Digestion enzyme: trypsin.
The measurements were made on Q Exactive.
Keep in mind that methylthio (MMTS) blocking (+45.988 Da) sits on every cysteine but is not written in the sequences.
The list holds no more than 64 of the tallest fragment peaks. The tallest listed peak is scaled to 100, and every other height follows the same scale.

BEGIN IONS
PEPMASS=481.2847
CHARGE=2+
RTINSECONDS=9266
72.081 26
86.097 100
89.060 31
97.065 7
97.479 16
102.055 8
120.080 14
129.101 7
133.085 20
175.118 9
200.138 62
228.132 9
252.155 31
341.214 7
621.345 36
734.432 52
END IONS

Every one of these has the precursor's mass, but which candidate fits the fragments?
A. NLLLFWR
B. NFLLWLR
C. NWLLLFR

It's A: NLLLFWR. The b and y ion matches total 5 for A, 1 for B and 1 for C.

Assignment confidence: good
Ion assignments: 175.118 [y1], 621.345 [y4], 734.432 [y5], 228.132 [b2], 341.214 [b3], 200.138 [a2], 86.097 [imm L/I], 120.080 [imm F]